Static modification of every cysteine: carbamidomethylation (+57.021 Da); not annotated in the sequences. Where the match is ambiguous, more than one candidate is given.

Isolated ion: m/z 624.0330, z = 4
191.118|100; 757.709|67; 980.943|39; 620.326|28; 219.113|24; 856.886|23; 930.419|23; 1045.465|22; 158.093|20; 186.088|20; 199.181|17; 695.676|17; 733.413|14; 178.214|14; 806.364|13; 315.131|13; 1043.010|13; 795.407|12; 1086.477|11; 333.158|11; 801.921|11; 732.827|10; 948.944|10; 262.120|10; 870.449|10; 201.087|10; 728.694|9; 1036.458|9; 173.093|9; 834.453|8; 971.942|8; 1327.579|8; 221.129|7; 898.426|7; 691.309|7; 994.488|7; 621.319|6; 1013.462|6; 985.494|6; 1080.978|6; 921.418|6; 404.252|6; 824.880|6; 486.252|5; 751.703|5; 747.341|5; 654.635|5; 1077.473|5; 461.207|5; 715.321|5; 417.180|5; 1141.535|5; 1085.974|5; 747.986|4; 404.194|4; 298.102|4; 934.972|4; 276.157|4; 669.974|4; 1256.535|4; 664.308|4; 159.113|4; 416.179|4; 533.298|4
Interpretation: AFNAETFTFHADM(+15.99)CTLSEKEK
How sure: 99%
Alternative assignments: -
PTMs: oxidation on M13
Molecular formula: C108H161N27O37S2
Monoisotopic mass: 2492.0988 Da
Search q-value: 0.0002
Precursor neutral mass: 2492.103 Da
Stretches of unproven order: A1-F2, E20-K21
Labelled peaks: NA-CO internal (158.093), AE-CO internal (173.093), NA internal (186.088), a2+ (191.118), AE internal (201.087), b2+ (219.113), FN internal (262.120), y2+ (276.157), NAE internal (315.131), b3+ (333.158), b4+ (404.194), y3+ (404.252), NAET internal (416.179), y4+ (533.298), y5+ (620.326), y11++ (664.308), y12++ (732.827), y6+ (733.413), y13++ (806.364), y7+ (834.453), y14++ (856.886), y15-CH4SO++ (898.426), y15-H2O++ (921.418), y15++ (930.419), y16-CH4SO++ (948.944), y16-H2O++ (971.942), y16++ (980.943), y8+ (994.488), y17-CH4SO++ (1013.462), y17-H2O++ (1036.458), y17++ (1045.465), y18++ (1080.978), y9+ (1141.535), y10+ (1256.535), y11+ (1327.579)

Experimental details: The sample under study is from Macaca mulatta. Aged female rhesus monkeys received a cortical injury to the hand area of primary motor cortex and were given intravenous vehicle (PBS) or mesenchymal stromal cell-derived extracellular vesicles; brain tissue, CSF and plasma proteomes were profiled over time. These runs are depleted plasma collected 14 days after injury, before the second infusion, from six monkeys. Sample details: material: depleted plasma; health: cortical injury of primary motor cortex; time: 14 days after injury (before second infusion). Proteins were proteolysed with trypsin. Fragmentation was carried out by HCD, with Orbitrap Fusion Lumos as the instrument.